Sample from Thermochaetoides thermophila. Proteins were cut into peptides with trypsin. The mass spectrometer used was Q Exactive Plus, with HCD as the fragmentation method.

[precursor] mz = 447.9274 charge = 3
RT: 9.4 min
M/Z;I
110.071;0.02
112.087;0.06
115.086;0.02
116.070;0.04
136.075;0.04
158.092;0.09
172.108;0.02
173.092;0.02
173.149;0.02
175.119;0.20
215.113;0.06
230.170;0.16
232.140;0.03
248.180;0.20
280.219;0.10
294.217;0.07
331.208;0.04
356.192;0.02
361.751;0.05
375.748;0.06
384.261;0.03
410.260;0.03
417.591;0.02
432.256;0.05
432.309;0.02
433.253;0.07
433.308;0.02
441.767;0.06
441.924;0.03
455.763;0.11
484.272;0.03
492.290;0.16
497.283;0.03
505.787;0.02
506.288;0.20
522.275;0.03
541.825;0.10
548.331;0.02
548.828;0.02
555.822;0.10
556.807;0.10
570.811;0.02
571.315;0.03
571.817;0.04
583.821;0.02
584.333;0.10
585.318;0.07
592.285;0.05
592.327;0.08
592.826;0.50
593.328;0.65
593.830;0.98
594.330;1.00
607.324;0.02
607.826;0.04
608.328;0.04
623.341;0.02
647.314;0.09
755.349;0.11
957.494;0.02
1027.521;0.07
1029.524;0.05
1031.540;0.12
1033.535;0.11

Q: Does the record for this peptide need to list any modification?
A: Yes, the following: a TMT 6/10/11-plex tag on the N-terminus, a TMT 6/10/11-plex tag on K1 and carbamidomethylation on C3.

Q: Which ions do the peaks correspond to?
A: 175.119 [y1 +R]; 232.140 [y2 +G]; 331.208 [y3 +V]; 432.256 [y4 +T]; 592.285 [y5 +C[Carbamidomethyl]]; 755.349 [y6 +Y]; 294.217 [b1++ +[TMT6plex]-K[TMT6plex]]; 375.748 [b2++ +Y]; 455.763 [b3++ +C[Carbamidomethyl]]; 506.288 [b4++ +T]; 555.822 [b5++ +V]; 584.333 [b6++ +G]; 158.092 [y1-NH3]; 215.113 [y2-NH3]; 497.283 [b4-H2O++]; 441.924 [precursor-H2O+++]; 112.087 [R-NH3 immonium]; 136.075 [Y immonium]; 230.170 [tag ion]

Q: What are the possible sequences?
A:
* [TMT6plex]-K[TMT6plex]YC[Carbamidomethyl]TVGR, 0.99

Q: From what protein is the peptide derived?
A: 60S ribosomal protein L16-like protein (CTHT_0068840, G0SH61, Chaetomium thermophilum), residues 136 to 142.

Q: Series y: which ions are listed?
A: y1, y2, y3, y4, y5 and y6.

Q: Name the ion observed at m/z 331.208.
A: The ion y3 gives the peak at m/z 331.208; it corresponds to the last 3 residues (VGR), charge 1+.